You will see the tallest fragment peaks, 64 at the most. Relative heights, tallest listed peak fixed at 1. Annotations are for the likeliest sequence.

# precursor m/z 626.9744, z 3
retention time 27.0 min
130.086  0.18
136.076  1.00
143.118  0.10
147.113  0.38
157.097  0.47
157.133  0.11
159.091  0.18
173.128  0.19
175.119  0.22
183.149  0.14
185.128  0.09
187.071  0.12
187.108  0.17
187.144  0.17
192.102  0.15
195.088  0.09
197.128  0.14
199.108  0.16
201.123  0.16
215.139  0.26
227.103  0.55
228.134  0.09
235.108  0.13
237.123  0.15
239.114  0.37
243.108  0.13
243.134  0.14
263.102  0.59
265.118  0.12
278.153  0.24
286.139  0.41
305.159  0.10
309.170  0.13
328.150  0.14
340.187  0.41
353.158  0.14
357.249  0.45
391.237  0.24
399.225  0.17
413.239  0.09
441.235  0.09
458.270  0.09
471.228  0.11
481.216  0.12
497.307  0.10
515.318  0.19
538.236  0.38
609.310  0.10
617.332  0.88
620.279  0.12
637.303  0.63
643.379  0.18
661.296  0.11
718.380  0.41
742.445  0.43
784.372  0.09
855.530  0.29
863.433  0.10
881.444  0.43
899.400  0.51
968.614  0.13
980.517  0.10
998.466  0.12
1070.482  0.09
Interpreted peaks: 147.113 y1 +K, 278.153 y2 +M, 391.237 y3 +I, 617.332 y5 +PE, 309.170 y5^2, 718.380 y6 +T, 881.444 y7 +Y, 980.517 y8 +V, 239.114 b2 +TH, 353.158 b3 +N, 481.216 b4 +Q, 538.236 b5 +G, 637.303 b6 +V, 784.372 b7 +F, 899.400 b8 +D, 998.466 b9 +V, 130.086 y1-NH3, 863.433 y7-H2O, 620.279 b6-NH3, 609.310 a6, 157.097 internal GV, 199.108 internal TP, 215.139 internal EI-CO, 227.103 internal PE, 235.108 internal FD-CO, 237.123 internal YT-CO, 243.108 internal NQ, 243.134 internal EI, 263.102 internal FD, 265.118 internal YT, 328.150 internal TPE, 340.187 internal PEI, 441.235 internal TPEI, 471.228 internal PEIM, 136.076 imm Y
Proposed sequence: THNQGVFDVYTPEIMK (prob. 99%)
Molecular formula: C84H127N21O26S | Intensity explained: 67% | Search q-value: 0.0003 | Neutral mass: 1877.901 Da | Order not fixed by the main ion series: T1-H2, P12-E13

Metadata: Proteins were cut into peptides with trypsin. The measurements used Q Exactive as the mass spectrometer and HCD for fragmentation.